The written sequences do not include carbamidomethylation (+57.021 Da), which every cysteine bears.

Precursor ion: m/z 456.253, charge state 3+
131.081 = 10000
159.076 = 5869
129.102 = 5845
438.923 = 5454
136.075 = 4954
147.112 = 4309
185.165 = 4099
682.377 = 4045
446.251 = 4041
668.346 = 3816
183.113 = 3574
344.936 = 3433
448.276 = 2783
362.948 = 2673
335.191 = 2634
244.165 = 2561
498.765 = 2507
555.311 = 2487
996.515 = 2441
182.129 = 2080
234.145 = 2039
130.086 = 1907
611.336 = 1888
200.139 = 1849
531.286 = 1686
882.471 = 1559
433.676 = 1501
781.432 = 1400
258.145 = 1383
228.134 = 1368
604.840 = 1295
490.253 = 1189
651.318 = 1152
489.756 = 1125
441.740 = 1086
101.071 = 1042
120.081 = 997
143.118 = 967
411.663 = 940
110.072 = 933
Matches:
1. SAVINTLHNAAQK [near certain]
Calculated monoisotopic mass: 1365.7365 Da | Intensity explained: 56% | Bonds covered: 8 of 12 | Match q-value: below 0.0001 | Organism: Bacillus atrophaeus | Stretches of unproven order: S1-A2, N9-Q12
Ion assignments: 101.071 [Q immonium], 110.072 [H immonium], 129.102 [y1-H2O], 130.086 [y1-NH3], 131.081 [a2], 147.112 [y1], 159.076 [b2], 200.139 [int(IN-CO)], 228.134 [int(IN)], 258.145 [b3], 441.740 [y8++], 489.756 [y9-H2O++], 490.253 [y9-NH3++], 498.765 [y9++], 531.286 [y5], 555.311 [y10++], 604.840 [y11++], 651.318 [y6-NH3], 668.346 [y6], 682.377 [b7-NH3], 781.432 [y7], 882.471 [y8], 996.515 [y9]

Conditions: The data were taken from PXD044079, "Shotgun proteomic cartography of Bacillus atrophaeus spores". The sample was obtained from Bacillus atrophaeus ATCC 9372. Conditions of this sample: strain: ATCC 9372; material: spores; extract: SDS-PAGE single band, trypsin digest. Cleavage enzyme: trypsin. Acquisition was done on Q Exactive HF.